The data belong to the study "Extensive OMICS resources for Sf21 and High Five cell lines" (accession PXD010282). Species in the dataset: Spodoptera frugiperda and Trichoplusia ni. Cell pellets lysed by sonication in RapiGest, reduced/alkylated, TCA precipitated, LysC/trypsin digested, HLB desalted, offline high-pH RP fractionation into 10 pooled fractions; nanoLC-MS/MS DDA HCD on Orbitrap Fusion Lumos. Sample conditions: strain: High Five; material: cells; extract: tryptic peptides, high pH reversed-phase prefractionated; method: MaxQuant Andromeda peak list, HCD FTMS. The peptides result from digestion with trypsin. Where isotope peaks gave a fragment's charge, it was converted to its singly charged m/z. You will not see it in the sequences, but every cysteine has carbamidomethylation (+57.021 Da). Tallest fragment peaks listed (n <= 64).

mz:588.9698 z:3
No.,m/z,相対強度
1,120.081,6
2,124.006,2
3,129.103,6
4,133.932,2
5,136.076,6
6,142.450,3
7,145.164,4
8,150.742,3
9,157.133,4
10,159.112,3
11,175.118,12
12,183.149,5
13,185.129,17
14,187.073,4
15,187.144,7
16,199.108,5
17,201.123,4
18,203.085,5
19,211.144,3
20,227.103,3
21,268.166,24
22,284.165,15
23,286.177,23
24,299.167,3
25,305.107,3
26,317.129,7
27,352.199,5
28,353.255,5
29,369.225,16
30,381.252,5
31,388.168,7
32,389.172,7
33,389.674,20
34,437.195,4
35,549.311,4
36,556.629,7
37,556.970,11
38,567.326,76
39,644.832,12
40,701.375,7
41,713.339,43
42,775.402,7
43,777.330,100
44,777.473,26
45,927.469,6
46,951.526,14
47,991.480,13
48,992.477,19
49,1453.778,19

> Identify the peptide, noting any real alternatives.
AMNAVTPESSPLPTPPR [99%]

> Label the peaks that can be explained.
175.118 y1
203.085 b2
284.165 y5^2+
317.129 b3
352.199 y3-NH3
369.225 y3
388.168 b4
549.311 y5-H2O
567.326 y5
777.473 y7
951.526 y9

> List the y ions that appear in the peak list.
y1, y3, y5, y7 and y9.